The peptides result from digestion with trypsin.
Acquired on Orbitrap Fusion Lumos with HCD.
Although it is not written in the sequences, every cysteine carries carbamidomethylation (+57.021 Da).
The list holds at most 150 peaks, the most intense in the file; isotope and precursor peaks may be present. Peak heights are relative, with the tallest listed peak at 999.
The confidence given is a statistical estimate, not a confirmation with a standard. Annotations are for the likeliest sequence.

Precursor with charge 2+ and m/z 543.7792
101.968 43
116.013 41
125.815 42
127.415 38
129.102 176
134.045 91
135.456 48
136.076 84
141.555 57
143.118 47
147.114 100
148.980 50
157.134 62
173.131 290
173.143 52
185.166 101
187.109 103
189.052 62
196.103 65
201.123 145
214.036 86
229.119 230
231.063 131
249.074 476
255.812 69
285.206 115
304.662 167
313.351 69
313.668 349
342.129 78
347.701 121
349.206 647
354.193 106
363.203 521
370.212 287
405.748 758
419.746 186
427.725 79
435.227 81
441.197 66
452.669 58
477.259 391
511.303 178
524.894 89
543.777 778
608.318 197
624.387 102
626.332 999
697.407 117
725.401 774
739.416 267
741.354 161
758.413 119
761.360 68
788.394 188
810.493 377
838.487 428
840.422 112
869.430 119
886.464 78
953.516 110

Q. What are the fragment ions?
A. y1 = 134.045, int. LD-CO = 201.123, int. LD = 229.119, y2-H2O = 231.063, y2 = 249.074, b2 = 285.206, b5-H2O++ = 304.662, b5++ = 313.668, int. PED = 342.129, b6-H2O++ = 354.193, b6++ = 363.203, b7++ = 419.746, b8++ = 477.259, b4 = 511.303, precursor++ = 543.777, b5-H2O = 608.318, b5 = 626.332, a6 = 697.407, b6 = 725.401, a7 = 810.493, b7 = 838.487, b8 = 953.516

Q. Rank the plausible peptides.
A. RKPEDVLDD
Confidence in the match: high
Other contenders: n/a

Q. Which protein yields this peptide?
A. Basigin (BSG, P35613), residues 349 to 357.

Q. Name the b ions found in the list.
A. b2, b4, b5, b6, b7 and b8.